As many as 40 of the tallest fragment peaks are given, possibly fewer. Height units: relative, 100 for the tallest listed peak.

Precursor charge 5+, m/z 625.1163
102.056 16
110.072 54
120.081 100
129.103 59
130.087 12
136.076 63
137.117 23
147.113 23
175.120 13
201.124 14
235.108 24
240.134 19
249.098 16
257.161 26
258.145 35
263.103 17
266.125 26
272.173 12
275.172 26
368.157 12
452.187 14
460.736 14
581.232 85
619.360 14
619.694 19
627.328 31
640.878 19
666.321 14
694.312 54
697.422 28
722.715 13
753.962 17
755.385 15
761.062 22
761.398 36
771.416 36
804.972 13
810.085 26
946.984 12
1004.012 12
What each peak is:
147.113	y1 +K
275.172	y2 +Q
722.715	y17+++
761.062	y18+++ +D
810.085	y19+++ +F
266.125	b2 +HQ
452.187	b4 +EG
581.232	b5 +E
694.312	b6 +I
129.103	y1-H2O
130.087	y1-NH3
257.161	y2-H2O
258.145	y2-NH3
249.098	b2-NH3
666.321	a6
235.108	internal FD-CO
263.103	internal FD
102.056	imm. E
110.072	imm. H
120.081	imm. F
136.076	imm. Y
761.398	y18+++ 13C
Putative peptide: HQEGEIFDTEKEKYEITEQRKIDQK
Assignment confidence: 0.90
Modifications: none
Calculated mass: 3120.5364 Da
Source protein: Large ribosomal subunit protein eL6 (RPL6, Q02878)
Protein positions: 227-251
Observed mass: 3120.545 Da

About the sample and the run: Sample: Homo sapiens. The sample: material: breast tumour tissue (FFPE) spiked with super-SILAC mix. Proteolysis was carried out with trypsin. How were the ions fragmented? By HCD.